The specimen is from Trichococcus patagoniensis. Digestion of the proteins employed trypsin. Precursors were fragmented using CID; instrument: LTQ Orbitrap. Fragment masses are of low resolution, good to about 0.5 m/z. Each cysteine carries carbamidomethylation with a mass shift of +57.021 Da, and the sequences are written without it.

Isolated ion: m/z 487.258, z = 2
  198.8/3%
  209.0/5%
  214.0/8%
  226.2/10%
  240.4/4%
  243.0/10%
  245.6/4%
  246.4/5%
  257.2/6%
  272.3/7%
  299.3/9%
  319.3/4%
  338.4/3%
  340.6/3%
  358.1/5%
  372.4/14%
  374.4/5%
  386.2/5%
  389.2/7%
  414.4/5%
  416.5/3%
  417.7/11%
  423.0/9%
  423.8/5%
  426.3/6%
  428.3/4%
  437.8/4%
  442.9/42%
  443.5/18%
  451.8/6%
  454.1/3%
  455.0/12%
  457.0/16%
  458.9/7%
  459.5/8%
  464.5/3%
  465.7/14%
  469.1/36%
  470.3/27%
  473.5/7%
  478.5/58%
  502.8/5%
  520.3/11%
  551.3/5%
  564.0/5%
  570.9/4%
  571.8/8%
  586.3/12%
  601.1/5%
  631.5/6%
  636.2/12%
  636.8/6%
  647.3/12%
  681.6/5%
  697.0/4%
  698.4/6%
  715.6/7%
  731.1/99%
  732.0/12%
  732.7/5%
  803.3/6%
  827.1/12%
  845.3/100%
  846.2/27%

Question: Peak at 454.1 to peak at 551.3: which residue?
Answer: The gap is 97.2, which matches proline (P), residue mass 97.1.

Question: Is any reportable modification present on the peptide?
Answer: Negative.

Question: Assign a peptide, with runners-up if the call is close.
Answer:
- KNPNPFEK | confident, 98%

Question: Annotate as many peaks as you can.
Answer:
y_3 423.0
y_4 520.3
y_6 731.1
y_7 845.3
b_2 243.0
b_4 454.1
b_5 551.3
b_7 827.1
b_2-NH3 226.2
precursor-H2O^2 478.5
y_6 iso1 732.0
y_7 iso1 846.2